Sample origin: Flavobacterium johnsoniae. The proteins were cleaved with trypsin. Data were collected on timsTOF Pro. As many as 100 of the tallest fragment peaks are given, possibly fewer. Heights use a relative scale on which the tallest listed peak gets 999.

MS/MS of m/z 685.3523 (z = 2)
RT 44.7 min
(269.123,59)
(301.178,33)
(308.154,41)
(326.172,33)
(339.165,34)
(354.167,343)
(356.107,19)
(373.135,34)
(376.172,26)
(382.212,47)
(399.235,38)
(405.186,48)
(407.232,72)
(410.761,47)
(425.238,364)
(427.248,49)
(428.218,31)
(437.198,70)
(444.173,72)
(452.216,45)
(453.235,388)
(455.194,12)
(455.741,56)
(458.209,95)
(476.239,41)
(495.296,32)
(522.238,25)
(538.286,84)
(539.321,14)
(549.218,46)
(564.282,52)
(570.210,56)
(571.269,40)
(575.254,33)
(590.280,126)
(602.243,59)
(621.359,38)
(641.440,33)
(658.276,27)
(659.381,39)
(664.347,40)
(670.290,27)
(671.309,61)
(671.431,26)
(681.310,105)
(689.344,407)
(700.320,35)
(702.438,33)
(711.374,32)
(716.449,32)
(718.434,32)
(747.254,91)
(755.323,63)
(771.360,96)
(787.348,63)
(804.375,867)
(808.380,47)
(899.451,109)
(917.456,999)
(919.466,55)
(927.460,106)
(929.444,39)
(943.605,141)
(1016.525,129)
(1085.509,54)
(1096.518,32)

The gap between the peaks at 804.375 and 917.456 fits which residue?
Peak-to-peak difference 113.081; matches leucine or isoleucine (L/I), residue mass 113.084.

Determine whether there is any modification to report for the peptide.
Yes, this peptide has cyclisation to pyroglutamate on the N-terminus.

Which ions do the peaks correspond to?
a3+ = 326.172 | b3+ = 354.167 | int(NEE) = 373.135 | a4+ = 425.238 | int(NEEA) = 444.173 | b4+ = 453.235 | y4+ = 476.239 | y10-H2O++ = 564.282 | y5+ = 590.280 | y6+ = 689.344 | y7-NH3+ = 787.348 | y7+ = 804.375 | y8-H2O+ = 899.451 | y8+ = 917.456 | y9+ = 1016.525

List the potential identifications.
[Gln->pyro-Glu]-QLEVLDVNEEAK
Confidence: 99%

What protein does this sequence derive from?
Ppx/GppA phosphatase family protein (SAMN05444388_10119, A0A1M5FMY7), residues 135 to 146.